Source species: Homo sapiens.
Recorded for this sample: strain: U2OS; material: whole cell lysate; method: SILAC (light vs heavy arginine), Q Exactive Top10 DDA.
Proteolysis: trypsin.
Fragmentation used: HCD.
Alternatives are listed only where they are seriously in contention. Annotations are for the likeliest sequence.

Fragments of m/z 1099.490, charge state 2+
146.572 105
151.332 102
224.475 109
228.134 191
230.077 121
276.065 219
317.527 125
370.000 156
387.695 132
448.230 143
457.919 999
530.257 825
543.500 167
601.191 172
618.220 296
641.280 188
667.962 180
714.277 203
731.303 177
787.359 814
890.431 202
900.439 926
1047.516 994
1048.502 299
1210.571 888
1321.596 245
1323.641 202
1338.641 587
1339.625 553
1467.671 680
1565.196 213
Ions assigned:
1047.52	y(10)
900.44	y(9)
1210.57	y(11)
530.26	y(6)
787.36	y(8)
1467.67	y(13)
1338.64	y(12)
618.22	b(5)
1321.60	y(12)-NH3
276.07	int. DC(cam)
714.28	b(6)-NH3
228.13	int. NL
641.28	y(7)-NH3
731.30	b(6)
601.19	b(5)-NH3
230.08	int. DN
Best match: IDC(cam)DNLEQYFIQ(deam)QGGGPDK - 0.55 / IDC(cam)DNLEQYFIQQ(deam)GGGPDK - 0.35
The site of the modification is ambiguous.
Protein match: ATP-dependent RNA helicase DDX1 (DDX1, Q92499)
Position in protein: 517-535